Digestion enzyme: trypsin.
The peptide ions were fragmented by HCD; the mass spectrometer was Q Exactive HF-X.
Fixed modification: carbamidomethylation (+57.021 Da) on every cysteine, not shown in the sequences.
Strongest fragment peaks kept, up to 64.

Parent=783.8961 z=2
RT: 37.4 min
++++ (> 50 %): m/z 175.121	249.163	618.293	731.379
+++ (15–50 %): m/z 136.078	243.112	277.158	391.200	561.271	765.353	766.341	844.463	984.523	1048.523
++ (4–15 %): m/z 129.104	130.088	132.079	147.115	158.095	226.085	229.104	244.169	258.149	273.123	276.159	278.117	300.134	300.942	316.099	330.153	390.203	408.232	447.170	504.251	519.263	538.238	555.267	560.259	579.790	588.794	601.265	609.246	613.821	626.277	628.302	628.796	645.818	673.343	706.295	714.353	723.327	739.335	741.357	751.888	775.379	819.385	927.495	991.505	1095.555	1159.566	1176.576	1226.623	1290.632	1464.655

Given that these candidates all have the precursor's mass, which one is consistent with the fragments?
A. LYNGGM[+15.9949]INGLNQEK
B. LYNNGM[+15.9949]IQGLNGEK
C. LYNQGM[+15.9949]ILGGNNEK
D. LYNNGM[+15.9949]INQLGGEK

Answer: C

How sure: firm, 99%
Marked peaks:
129.104 y1-H2O
130.088 y1-NH3
136.078 immonium Y
147.115 y1
243.112 int NQ
249.163 a2
258.149 y2-H2O
276.159 y2
277.158 b2
278.117 int YN
300.134 int NQG
390.203 y3
391.200 b3
447.170 int NQGM[+15.9949]
504.251 y4
519.263 b4
561.271 y5
579.790 y11-H2O++
588.794 y11++
601.265 y6-NH3
613.821 y12-CH4SO++
618.293 y6
645.818 y12++
706.295 b6-NH3
714.353 y7-NH3
723.327 b6
731.379 y7
751.888 parent-CH4SO++
775.379 parent-NH3++
819.385 b7-NH3
844.463 y8
984.523 y10-CH4SO
991.505 y9
1048.523 y10
1159.566 b11-H2O
1176.576 y11
1226.623 y12-CH4SO
1290.632 y12